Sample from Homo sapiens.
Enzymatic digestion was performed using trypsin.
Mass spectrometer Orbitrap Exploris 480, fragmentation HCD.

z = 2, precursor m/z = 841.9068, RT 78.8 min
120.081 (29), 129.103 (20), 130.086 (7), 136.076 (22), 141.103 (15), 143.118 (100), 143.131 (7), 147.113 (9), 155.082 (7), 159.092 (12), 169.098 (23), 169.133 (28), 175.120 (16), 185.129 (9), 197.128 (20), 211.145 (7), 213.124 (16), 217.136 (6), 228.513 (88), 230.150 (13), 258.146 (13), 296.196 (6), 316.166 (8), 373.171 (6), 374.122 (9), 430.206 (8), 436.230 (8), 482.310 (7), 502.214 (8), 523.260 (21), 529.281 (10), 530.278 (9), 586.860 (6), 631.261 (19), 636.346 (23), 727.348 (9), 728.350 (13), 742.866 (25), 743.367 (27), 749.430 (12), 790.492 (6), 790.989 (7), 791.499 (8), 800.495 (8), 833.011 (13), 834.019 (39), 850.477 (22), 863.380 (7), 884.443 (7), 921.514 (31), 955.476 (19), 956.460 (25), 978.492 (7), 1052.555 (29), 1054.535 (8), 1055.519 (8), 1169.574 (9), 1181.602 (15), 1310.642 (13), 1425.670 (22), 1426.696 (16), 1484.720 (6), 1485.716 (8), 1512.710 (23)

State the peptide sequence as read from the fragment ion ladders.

Charge 2+ and m/z 841.9068 put the neutral mass of the precursor at 1681.799 Da.

y-ion ladder, read starting at the C-terminus, from H2O plus a proton (19.018):
y1 175.120: +156.102 = R
y3 436.230: +261.110 = a mass that would fit F + N
y4 523.260: +87.030 = S
y5 636.346: +113.086 = L/I
y6 749.430: +113.084 = L/I
y7 850.477: +101.047 = T
y8 921.514: +71.037 = A
y9 1052.555: +131.041 = M
y10 1181.602: +129.047 = E
y11 1310.642: +129.040 = E
y12 1425.670: +115.028 = D
y13 1512.710: +87.040 = S
MH+ - last y ion: 170.10 = L/I with the terminal +57.02

b-ion series, N-terminus onward, starting at 1.007 (a proton):
b2 258.146: +257.139 = a mass that would fit E + K, or R + T
b3 373.171: +115.025 = D
b4 502.214: +129.043 = E
b5 631.261: +129.047 = E

The steps fix (cam)-LSDEEMATLLS[261.110]R, where a mass stands for residues that they leave open. Any L could be I.

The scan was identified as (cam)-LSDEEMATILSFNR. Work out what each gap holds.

- FN: calculated 261.111, observed 261.110
The peptide's calculated mass is 1681.798 Da.

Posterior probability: 85%
What each peak is: imm(F) 120.08; a1 143.12; y1 175.12; a2 230.15; b2 258.15; b3 373.17; internal-DEE 374.12; y3 436.23; b4 502.21; y4 523.26; b5 631.26; y5 636.35; y6 749.43; y7 850.48; y8 921.51; y9 1052.56; y10 1181.60; y11 1310.64; y12 1425.67; y13 1512.71